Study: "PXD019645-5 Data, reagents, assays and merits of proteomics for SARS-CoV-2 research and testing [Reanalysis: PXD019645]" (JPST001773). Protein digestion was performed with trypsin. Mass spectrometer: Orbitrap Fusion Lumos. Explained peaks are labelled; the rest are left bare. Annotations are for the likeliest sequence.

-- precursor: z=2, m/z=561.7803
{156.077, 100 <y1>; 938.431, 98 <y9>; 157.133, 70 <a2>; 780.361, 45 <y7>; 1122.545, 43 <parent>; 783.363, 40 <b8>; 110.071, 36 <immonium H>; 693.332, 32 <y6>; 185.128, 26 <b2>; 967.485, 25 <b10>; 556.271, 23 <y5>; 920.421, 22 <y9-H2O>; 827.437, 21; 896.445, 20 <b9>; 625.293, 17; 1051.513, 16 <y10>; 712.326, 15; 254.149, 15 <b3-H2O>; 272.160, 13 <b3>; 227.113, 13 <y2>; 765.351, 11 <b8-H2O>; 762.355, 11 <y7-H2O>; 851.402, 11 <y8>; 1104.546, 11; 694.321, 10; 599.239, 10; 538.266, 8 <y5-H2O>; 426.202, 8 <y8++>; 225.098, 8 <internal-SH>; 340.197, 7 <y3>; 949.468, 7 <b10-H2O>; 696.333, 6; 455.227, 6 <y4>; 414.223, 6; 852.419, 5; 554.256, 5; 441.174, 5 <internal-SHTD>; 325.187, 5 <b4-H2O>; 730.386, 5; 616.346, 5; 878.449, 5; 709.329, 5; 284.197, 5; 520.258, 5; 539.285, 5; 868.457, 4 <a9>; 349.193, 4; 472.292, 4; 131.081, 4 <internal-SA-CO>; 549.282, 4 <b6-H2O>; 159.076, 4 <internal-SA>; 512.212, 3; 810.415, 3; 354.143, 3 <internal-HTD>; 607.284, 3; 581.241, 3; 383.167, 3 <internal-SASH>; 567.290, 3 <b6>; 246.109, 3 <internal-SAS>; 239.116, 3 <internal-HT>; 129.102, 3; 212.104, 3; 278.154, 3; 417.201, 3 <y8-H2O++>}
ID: ALSASHTDLAH
Assignment confidence: 0.99
PTMs: none
Calculated monoisotopic mass: 1121.5465 Da
Error: -0.4 ppm
Bond coverage: 10 of 10